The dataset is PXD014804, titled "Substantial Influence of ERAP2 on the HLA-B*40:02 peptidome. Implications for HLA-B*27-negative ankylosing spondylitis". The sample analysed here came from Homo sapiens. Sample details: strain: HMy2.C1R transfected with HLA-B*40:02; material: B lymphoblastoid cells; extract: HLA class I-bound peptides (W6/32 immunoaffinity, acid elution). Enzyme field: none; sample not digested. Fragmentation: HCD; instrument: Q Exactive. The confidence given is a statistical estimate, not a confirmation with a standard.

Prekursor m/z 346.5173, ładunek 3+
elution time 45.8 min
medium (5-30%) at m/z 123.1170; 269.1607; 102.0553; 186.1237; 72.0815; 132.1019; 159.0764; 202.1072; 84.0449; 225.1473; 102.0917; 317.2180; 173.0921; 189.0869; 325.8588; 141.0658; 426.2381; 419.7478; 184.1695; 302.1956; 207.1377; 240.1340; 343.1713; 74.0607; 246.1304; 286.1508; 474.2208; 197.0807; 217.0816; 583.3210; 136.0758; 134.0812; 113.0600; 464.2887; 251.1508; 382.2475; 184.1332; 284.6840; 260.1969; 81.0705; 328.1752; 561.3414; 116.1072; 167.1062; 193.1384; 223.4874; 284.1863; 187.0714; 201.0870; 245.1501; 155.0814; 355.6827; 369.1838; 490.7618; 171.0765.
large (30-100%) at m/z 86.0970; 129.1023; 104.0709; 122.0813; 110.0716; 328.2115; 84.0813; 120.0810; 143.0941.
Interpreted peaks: 132.1019 -> y1 +L; 269.1607 -> y2 +H; 382.2475 -> y3 +I; 426.2381 -> y7^2; 490.7618 -> y8^2 +E; 187.0714 -> b2 +GE; 343.1713 -> b3 +R; 251.1508 -> y2-18; 159.0764 -> a2; 74.0607 -> immonium T; 84.0449 -> immonium E-18; 86.0970 -> immonium L/I; 102.0553 -> immonium E; 110.0716 -> immonium H
What it could be:
1. GERPDTIHL, confident
PTMs: none
Monoisotopic mass: 1036.5302 Da
Error: -0.1 ppm
Intensity explained: 28%
Protein's organism: Homo sapiens
Precursor neutral mass: 1036.530 Da
Order not shown by the fragments: P4-T6